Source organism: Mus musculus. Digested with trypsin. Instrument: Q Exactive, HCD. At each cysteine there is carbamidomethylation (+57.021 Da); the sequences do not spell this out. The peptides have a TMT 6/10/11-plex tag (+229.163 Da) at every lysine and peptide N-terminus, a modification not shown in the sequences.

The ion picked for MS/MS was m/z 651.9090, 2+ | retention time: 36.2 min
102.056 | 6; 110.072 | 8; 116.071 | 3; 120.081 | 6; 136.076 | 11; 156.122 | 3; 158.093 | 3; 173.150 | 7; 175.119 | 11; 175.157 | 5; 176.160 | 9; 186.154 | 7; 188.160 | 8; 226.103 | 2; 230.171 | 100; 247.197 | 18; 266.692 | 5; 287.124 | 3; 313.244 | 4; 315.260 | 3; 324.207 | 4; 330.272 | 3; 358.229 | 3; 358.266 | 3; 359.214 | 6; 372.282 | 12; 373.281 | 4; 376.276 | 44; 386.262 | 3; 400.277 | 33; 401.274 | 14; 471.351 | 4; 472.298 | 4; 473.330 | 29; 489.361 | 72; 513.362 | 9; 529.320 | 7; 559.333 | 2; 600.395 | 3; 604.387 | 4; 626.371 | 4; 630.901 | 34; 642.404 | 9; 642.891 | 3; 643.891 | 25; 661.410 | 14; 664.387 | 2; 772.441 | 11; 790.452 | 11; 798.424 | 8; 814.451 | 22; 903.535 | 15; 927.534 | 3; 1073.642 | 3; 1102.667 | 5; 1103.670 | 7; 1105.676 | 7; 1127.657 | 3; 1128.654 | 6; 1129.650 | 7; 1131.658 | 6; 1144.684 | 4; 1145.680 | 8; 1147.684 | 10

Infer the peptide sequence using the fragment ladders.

Since the precursor at m/z 651.9090 has charge 2+, its neutral mass is 1301.803 Da.

y series from the C-terminal end, starting value H2O + H+ (19.018):
y1 376.276: +357.258 = K(+229.16)
y2 489.361: +113.085 = L/I
y3 604.387: +115.026 = D
y4 661.410: +57.023 = G
The whole peptide (MH+) lies 641.40 above the last y ion, matching an unresolved gap

Here is the b series, read from the N-terminus and starting from a proton (1.007):
b? 529.320: +528.313 = tentatively L/I + W, after taking off the terminal +229.16, order unknown
b? 642.404: +113.084 = L/I
b? 814.451: +172.047 = tentatively D + G, order unknown
b? 927.534: +113.083 = L/I
From the last b ion up to MH+ less water: 357.27 = K(+229.16)

The steps fix <528.313>LGDLK, where a mass stands for residues that they leave open. Each L may be isoleucine.

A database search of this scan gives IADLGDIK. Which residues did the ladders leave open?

(+229.16)-IAD weighs 528.311, for the gap of 528.313.
Peptide mass: 1301.796 Da (calculated).

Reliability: 0.98
Fragment assignments: {"376.276": "y(1)", "489.361": "y(2)", "604.387": "y(3)", "661.410": "y(4)", "529.320": "b(3)", "642.404": "b(4)", "814.451": "b(6)", "927.534": "b(7)", "358.266": "y(1)-H2O", "471.351": "y(2)-H2O", "315.260": "a(1)", "230.171": "intact tag"}